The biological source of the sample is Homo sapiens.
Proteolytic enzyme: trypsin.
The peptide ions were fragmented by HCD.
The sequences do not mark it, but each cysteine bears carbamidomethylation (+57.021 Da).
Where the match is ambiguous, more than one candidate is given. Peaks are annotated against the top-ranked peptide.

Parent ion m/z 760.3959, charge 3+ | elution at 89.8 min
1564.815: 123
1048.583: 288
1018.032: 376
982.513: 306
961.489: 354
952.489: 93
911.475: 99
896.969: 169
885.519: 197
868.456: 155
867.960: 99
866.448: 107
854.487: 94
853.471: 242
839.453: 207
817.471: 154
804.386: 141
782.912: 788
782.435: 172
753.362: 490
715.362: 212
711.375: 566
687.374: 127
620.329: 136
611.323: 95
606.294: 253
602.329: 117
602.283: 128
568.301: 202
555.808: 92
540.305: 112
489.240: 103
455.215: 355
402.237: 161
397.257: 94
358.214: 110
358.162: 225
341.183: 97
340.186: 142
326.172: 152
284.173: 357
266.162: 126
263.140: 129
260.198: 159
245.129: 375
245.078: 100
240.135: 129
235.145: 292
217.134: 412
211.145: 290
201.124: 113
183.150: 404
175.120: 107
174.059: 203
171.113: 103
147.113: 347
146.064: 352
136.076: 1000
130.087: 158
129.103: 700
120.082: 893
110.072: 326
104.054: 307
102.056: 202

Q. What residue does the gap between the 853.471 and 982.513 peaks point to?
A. The gap is 129.042, which matches glutamate (E), residue mass 129.043.

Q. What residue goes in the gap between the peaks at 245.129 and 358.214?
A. Observed 113.085, residue mass 113.084, matched to leucine or isoleucine (L/I).

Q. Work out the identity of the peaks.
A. 120.082 imm(F), 782.912 y13 2+, 129.103 y1-H2O, 711.375 y18 3+, 217.134 a2, 183.150 internal PL-CO, 1018.032 y17 2+, 245.129 b2, 284.173 y2, 455.215 internal PLED, 961.489 y16 2+, 147.113 y1, 110.072 imm(H), 982.513 y8, 211.145 internal PL, 853.471 y7, 358.162 internal LED, 715.362 b6, 839.453 y14 2+, 102.056 imm(E), 568.301 internal PLEDI, 782.435 y6, 896.969 y15 2+, 130.087 y1-NH3, 326.172 internal DIP, 340.186 internal PLE, 620.329 y10 2+, 602.283 b5, 687.374 a6, 266.162 y2-H2O, 1564.815 y13, 358.214 b3, 245.078 internal ED, 611.323 y10-H2O 2+, 397.257 y3, 952.489 y16-H2O 2+, 555.808 y9 2+

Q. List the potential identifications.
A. FPLEDIPLDEKEAAQWLHK, 99%